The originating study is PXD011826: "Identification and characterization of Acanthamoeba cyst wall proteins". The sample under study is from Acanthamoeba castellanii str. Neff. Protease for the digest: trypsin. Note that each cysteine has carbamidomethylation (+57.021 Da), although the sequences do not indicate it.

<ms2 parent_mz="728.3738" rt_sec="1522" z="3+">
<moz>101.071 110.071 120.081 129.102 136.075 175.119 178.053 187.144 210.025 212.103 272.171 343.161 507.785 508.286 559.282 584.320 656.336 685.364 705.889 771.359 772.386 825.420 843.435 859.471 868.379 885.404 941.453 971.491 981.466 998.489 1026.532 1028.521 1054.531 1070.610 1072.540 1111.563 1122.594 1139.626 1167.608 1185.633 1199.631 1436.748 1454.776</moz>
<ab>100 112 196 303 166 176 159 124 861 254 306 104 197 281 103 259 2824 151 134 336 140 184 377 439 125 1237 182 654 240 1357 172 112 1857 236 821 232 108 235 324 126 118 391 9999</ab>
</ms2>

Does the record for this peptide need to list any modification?
No, there is none to report.

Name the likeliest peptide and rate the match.
IFSHVTSAQTILNDPESAPR
Posterior probability: 0.99
Next best: n/a

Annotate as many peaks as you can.
656.336 y6; 1054.531 b10-H2O; 998.489 y9; 885.404 y8; 1072.540 b10; 971.491 b9; 843.435 b8; 771.359 y7; 1167.608 b11-H2O; 272.171 y2; 584.320 b5; 981.466 y9-NH3; 1111.563 y10; 120.081 Imm-F; 825.420 b8-H2O; 175.119 y1; 685.364 b6; 1185.633 b11; 868.379 y8-NH3; 110.071 Imm-H; 343.161 int. LND; 559.282 y5; 101.071 Imm-Q

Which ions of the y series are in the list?
y1, y2, y5, y6, y7, y8, y9 and y10.

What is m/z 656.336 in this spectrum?
For m/z 656.336, the assignment is y6: the last 6 residues (PESAPR), charge 1+.